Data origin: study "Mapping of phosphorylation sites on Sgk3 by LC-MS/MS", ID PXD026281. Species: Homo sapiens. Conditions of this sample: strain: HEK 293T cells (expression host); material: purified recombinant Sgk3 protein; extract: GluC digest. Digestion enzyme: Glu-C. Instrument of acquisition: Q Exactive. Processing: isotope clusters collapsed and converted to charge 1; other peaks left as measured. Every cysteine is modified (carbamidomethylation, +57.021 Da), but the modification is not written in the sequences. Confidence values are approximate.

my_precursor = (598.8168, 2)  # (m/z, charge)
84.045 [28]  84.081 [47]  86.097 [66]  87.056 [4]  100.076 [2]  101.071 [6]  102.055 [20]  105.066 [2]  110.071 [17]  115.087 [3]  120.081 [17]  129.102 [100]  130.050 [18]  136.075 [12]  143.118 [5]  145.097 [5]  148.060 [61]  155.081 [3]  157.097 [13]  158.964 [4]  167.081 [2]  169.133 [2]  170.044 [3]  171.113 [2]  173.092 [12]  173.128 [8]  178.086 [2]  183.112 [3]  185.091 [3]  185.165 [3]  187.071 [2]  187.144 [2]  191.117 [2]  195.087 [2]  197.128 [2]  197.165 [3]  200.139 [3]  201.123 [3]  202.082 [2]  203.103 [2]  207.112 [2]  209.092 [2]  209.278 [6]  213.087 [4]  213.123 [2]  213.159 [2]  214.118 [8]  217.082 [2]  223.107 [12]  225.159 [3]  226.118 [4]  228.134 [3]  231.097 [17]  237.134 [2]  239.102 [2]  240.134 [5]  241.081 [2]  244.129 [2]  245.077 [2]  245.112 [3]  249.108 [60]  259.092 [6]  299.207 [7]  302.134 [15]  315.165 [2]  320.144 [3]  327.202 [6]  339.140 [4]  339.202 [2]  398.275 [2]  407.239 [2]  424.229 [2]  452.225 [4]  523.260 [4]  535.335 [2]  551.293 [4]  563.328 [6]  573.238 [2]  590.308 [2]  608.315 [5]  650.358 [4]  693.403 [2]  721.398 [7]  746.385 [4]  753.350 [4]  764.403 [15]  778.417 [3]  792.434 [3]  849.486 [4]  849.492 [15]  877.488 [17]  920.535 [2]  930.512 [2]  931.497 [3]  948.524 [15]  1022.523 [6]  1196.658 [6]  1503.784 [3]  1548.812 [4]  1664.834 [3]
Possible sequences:
- GVGLVHSNIATE (confidence 0.99)
Molecular formula: C51H85N15O18
Precursor mass error: -0.5 ppm
Matched intensity: 70%
Neutral mass: 1195.619 Da
Order not shown by the fragments: G1-V2, V5-H6
Peak labels: imm(E-H2O) = 84.045, imm(L/I) = 86.097, imm(N) = 87.056, imm(E) = 102.055, imm(H) = 110.071, a2 = 129.102, y1-H2O = 130.050, internal GL-CO = 143.118, internal AT-CO = 145.097, y1 = 148.060, internal AT-H2O = 155.081, b2 = 157.097, internal GL = 171.113, internal AT = 173.092, internal LV-CO = 185.165, internal NI-CO = 200.139, internal SN = 202.082, internal LV = 213.159, b3 = 214.118, internal NI = 228.134, y2-H2O = 231.097, internal VH = 237.134, y2 = 249.108, a4 = 299.207, y3-H2O = 302.134, internal SNI = 315.165, y3 = 320.144, b4 = 327.202, internal HSN = 339.140, internal GLVH = 407.239, internal HSNI = 452.225, a6 = 535.335, b6 = 563.328, precursor-NH3(2+) = 590.308, b7 = 650.358, y7-H2O = 753.350, b8 = 764.403, a9 = 849.492, b9 = 877.488, a10 = 920.535, b10-H2O = 930.512, b10-NH3 = 931.497, b10 = 948.524, y10-H2O = 1022.523